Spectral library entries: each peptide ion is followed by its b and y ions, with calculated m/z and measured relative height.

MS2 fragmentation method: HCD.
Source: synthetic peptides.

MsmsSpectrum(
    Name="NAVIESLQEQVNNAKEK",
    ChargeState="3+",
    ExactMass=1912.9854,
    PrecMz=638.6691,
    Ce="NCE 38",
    mz=np.array([1516.760,1387.718,1300.686,1187.601,1059.543,984.500,930.500,815.426,802.442,758.884,703.373,694.362,650.846,614.314,594.304,589.330,475.287,404.250,398.240,285.156,276.155,186.087,147.113]),
    I=np.array([0.043,0.076,0.059,0.200,0.405,0.031,0.251,0.028,0.344,0.048,0.531,0.071,0.112,0.027,0.049,0.197,0.174,0.281,0.046,0.981,0.206,1.000,0.269]),
    ion=["y13","y12","y11","y10","y9","b9","y8","y14^2+","y7","y13^2+","y6","y12^2+","y11^2+","b6","y10^2+","y5","y4","y3","b4","b3","y2","b2","y1"]
)

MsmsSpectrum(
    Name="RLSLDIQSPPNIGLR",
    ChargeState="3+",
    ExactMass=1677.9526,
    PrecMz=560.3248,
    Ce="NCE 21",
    mz=np.array([1221.659,981.548,913.510,853.489,826.478,766.457,752.928,698.420,696.386,669.404,667.875,611.333,585.336,572.352,554.311,547.819,505.785,491.277,470.309,458.309,457.259,427.248,413.743,383.732,357.224,349.713,345.224,335.206,293.171,288.203,270.192,175.119]),
    I=np.array([0.001,0.022,0.236,0.354,0.179,0.490,0.004,0.243,0.005,0.195,0.016,0.004,0.427,0.013,0.660,0.010,0.015,0.051,0.024,0.007,0.309,0.262,0.232,1.000,0.004,0.192,0.040,0.021,0.016,0.004,0.004,0.014]),
    ion=["b11","y9","b8","y8","b7","y7","b14^2+","b6","b13^2+","y6","b12^2+","b11^2+","b5","y5","b10^2+","y10^2+","b9^2+","y9^2+","b4","y4","b8^2+","y8^2+","b7^2+","y7^2+","b3","b6^2+","y3","y6^2+","b5^2+","y2","b2","y1"]
)

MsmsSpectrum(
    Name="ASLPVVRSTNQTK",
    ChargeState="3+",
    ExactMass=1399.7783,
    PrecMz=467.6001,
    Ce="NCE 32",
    mz=np.array([1129.632,1032.580,933.511,834.443,678.342,665.378,621.862,591.310,565.320,516.793,490.262,467.259,417.725,376.219,296.158,248.160,159.076,147.113]),
    I=np.array([0.024,0.016,0.032,0.016,0.012,0.078,0.117,0.002,1.000,0.109,0.008,0.066,0.002,0.009,0.002,0.063,0.050,0.051]),
    ion=["y10","y9","y8","y7","y6","y12^2+","y11^2+","y5","y10^2+","y9^2+","y4","y8^2+","y7^2+","y3","y5^2+","y2","b2","y1"]
)